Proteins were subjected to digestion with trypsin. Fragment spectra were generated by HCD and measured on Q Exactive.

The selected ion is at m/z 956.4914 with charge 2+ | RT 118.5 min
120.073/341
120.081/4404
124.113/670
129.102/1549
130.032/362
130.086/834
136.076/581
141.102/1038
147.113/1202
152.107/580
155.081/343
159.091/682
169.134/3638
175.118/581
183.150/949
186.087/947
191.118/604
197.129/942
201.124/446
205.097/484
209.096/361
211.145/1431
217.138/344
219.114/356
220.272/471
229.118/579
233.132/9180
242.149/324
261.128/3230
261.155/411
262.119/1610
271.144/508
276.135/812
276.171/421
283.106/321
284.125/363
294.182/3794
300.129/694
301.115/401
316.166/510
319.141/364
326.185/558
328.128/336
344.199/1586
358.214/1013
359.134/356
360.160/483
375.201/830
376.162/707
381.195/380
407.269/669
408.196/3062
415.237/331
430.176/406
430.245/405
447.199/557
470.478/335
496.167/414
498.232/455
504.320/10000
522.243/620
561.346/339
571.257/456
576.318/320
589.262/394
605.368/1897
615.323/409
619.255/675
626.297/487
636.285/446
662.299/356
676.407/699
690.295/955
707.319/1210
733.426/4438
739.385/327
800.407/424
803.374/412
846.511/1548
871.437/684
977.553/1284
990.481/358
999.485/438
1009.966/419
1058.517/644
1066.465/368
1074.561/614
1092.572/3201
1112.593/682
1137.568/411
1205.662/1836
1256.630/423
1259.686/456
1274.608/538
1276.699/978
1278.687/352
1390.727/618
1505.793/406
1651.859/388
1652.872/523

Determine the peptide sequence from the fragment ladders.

A neutral mass of 1910.968 Da follows from the precursor at m/z 956.4914 with charge 2+.

Here is the y series, read from the C-terminus and starting from water plus a proton (19.018):
y1 147.113: +128.095 = K
y2 294.182: +147.069 = F
y3 407.269: +113.087 = L/I
y4 504.320: +97.051 = P
y5 605.368: +101.048 = T
y6 676.407: +71.039 = A
y7 733.426: +57.019 = G
y8 846.511: +113.085 = L/I
y9 977.553: +131.042 = M
y10 1092.572: +115.019 = D
y11 1205.662: +113.090 = L/I
y12 1276.699: +71.037 = A
y? 1651.859: +375.160 = a gap, not read here
Beyond the last y ion, up to the whole peptide (MH+): 260.12 = a gap that may be L/I + M(+15.99), or P + Y (this step gives no order)

The b series goes from the N-terminus, and its starting value is a proton (1.007):
b2 261.128: +260.121 = a gap that may be L/I + M(+15.99), or P + Y (this step gives no order)
b3 408.196: +147.068 = F
b4 522.243: +114.047 = N
b5 636.285: +114.042 = N
b6 707.319: +71.034 = A
b? 1066.465: +359.146 = a gap, not read here

What the steps support is <gap 260.121>FNNALDMLGATPLFK; they leave the rest open. L is written for L/I.

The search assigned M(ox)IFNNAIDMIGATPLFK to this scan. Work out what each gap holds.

Gap 260.121 -> M(ox)I (260.119)
Peptide mass: 1910.963 Da (calculated).

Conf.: 99%
Fragment assignments:
504.320,y4
233.132,a2
733.426,y7
120.081,imm F
294.182,y2
261.128,b2
1092.572,y10
408.196,b3
605.368,y5
1205.662,y11
262.119,internal-FN
344.199,b3-CH4SO
129.102,y1-H2O
846.511,y8
211.145,internal-PL
977.553,y9
707.319,b6
147.113,y1
358.214,internal-PLF
1276.699,y12
690.295,b6-NH3
183.150,internal-PL-CO
186.087,internal-NA
197.129,b2-CH4SO
130.086,y1-NH3
375.201,internal-IFN
376.162,internal-FNN
676.407,y6
300.129,internal-NNA
871.437,b8-CH4SO
619.255,b5-NH3
407.269,y3
522.243,b4
1074.561,y10-H2O
229.118,internal-ID
447.199,internal-FNNA
1652.872,y15 M+1
360.160,internal-IDM
1259.686,y12-NH3
201.124,internal-ID-CO
636.285,b5
276.171,y2-H2O
803.374,b7-NH3
1651.859,y15
1066.465,b9
242.149,internal-IGA